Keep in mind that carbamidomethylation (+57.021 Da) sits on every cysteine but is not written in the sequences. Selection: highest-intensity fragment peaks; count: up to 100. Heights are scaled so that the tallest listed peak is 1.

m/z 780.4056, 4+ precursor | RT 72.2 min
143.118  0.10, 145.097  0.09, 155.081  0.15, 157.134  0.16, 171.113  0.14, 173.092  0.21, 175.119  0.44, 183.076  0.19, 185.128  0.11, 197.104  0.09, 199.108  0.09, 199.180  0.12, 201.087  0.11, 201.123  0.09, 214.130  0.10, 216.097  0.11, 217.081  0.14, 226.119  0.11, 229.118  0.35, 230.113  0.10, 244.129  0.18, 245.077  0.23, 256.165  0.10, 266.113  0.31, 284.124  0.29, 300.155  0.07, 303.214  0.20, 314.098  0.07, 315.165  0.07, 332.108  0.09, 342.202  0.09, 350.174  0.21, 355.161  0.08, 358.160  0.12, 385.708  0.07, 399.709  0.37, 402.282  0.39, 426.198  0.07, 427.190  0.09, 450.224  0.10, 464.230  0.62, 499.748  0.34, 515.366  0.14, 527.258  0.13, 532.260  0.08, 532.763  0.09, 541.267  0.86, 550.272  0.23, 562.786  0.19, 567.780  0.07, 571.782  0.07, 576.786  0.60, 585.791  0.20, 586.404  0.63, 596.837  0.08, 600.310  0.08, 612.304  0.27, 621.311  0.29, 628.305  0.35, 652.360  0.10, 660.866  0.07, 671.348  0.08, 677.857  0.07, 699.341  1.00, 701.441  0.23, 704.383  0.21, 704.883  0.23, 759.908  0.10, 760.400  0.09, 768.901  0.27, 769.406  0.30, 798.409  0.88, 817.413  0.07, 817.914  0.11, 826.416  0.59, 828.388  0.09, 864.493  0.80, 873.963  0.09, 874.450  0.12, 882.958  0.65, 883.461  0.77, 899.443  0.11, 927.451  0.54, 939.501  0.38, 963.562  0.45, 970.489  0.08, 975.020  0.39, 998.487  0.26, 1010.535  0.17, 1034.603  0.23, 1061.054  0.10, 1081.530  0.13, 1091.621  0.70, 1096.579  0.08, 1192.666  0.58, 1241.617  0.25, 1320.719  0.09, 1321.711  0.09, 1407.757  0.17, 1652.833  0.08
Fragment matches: 175.119 y1 +R, 303.214 y2 +K, 402.282 y3 +V, 515.366 y4 +I, 586.404 y5 +A, 864.493 y7 +YD, 963.562 y8 +V, 1034.603 y9 +A, 1091.621 y10 +G, 1192.666 y11 +T, 596.837 y11++, 1320.719 y12 +Q, 660.866 y12++, 1407.757 y13 +S, 704.383 y13++, 768.901 y14++ +E, 826.416 y15++ +D, 882.958 y16++ +L, 939.501 y17++ +I, 975.020 y18++ +A, 1010.535 y19++ +A, 1061.054 y20++ +T, 1096.579 y21++ +A, 214.130 b2 +GR, 628.305 b6, 699.341 b7 +A, 350.174 b7++, 798.409 b8 +V, 399.709 b8++, 927.451 b9 +E, 464.230 b9++, 998.487 b10 +A, 499.748 b10++, 550.272 b11++ +T, 585.791 b12++ +A, 1241.617 b13 +A, 621.311 b13++, 677.857 b14++ +I, 817.413 y15-H2O++, 874.450 y16-NH3++, 197.104 b2-NH3, 1081.530 b11-H2O, 541.267 b11-H2O++, 576.786 b12-H2O++, 612.304 b13-H2O++, 600.310 a6, 671.348 a7, 970.489 a10, 143.118 internal AV-CO, 145.097 internal AT-CO, 155.081 internal AT-H2O, 157.134 internal AI-CO, 171.113 internal AV, 173.092 internal AT, 183.076 internal EA-H2O, 185.128 internal AI, 199.108 internal PT, 201.087 internal EA, 201.123 internal VE-CO, 216.097 internal SQ, 217.081 internal SE, 226.119 internal ATA-H2O, 229.118 internal VE, 230.113 internal QT, 244.129 internal ATA, 245.077 internal DE, 256.165 internal AAI, 300.155 internal EAV, 314.098 internal DES-H2O, 315.165 internal ATAA, 332.108 internal DES, 342.202 internal ILD, 358.160 internal LDE, 704.883 y13++ isotope, 769.406 y14++ isotope, 817.914 y15-H2O++ isotope, 883.461 y16++ isotope, 1321.711 y12 isotope
Assignment: GRPTSEAVEATAAILDESQTGAVYDAIVKR
Posterior probability: 0.99
Molecular formula: C133H220N38O48
Calculated monoisotopic mass: 3117.5942 Da
Bonds covered: 24 of 29
Observed mass: 3117.593 Da
Residues the ladder does not order: G1-R2, P3-E6, Y24-D25

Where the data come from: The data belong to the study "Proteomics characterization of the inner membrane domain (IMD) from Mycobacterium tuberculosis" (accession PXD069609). The sample comes from Mycobacterium tuberculosis TBR27. The sample: material: inner membrane domain fraction; medium: Middlebrook 7H9 with OADC. Proteolytic enzyme: trypsin. The spectra were recorded on Q Exactive.